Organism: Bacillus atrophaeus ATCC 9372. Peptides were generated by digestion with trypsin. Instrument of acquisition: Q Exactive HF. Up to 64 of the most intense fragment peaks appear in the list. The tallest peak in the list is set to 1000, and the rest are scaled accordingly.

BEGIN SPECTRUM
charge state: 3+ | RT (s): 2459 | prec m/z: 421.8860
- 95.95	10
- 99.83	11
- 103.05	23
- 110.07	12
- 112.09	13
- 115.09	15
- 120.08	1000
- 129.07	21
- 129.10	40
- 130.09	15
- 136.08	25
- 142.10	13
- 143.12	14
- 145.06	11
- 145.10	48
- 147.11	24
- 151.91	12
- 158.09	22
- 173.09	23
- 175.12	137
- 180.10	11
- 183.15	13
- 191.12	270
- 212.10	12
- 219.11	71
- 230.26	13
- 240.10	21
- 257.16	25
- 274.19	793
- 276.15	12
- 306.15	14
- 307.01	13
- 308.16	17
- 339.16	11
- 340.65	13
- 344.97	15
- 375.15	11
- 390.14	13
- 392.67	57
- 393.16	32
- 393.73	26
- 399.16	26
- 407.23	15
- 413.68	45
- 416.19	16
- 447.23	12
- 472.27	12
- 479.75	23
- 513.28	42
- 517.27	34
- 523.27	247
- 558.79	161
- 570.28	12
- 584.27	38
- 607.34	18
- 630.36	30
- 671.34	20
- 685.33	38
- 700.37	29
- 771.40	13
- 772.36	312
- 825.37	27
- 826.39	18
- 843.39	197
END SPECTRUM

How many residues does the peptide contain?
12 residues.

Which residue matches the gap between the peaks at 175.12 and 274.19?
A residue mass of 99.07, that of valine (V), matches the observed gap of 99.07.

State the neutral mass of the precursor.
1262.636 Da, found by subtracting 1.00728 from the m/z and multiplying the difference by 3.

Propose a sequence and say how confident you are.
FASGDRIGADVR [99%]

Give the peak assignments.
175.12  y1
274.19  y2
517.27  y5
630.36  y6
393.73  y7++
479.75  y9++
523.27  y10++
558.79  y11++
219.11  b2
158.09  y1-NH3
257.16  y2-NH3
191.12  a2
129.07  int(GA)
145.06  int(SG)
416.19  int(SGDR)
112.09  imm(R-NH3)
120.08  imm(F)

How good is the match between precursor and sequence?
The mass error is -0.5 ppm, as the calculated m/z is 421.8862.